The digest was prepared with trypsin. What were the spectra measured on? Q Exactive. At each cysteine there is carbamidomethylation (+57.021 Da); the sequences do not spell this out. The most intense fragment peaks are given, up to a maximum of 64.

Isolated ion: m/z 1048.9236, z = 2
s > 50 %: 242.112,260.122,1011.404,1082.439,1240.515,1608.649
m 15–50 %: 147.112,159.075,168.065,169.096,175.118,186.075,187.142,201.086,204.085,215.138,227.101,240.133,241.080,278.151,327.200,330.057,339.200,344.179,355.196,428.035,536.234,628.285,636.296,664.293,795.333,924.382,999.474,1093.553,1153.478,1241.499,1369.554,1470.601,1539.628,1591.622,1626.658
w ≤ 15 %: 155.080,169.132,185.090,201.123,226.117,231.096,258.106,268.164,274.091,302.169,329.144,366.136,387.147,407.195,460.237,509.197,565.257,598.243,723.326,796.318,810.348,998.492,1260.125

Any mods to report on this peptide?
Yes, the following: phosphorylation on S6.

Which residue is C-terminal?
Lysine, i.e. K.

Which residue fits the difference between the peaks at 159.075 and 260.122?
The distance between the peaks is 101.047, which fits the residue mass of threonine (T), 101.048.

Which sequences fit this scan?
SATLSS(ph)TESAASEMQEEMK [high] or SATLS(ph)STESAASEMQEEMK [very low]
The peaks do not settle the modification site.

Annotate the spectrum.
147.112,y1
159.075,b2
187.142,int TL-CO
201.123,int LS
215.138,int TL
231.096,int TE
242.112,b3-H2O
258.106,int QE
260.122,b3
278.151,y2
302.169,int TLS
355.196,b4-H2O
387.147,int QEE
407.195,y3
460.237,b5
536.234,y4
664.293,y5
795.333,y6
924.382,y7
1011.404,y8
1082.439,y9
1153.478,y10
1240.515,y11
1369.554,y12
1470.601,y13
1539.628,y14-H3PO4
1626.658,y15-H3PO4

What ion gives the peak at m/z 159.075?
The peak at m/z 159.075 is b2: the first 2 residues (SA), charge 1+.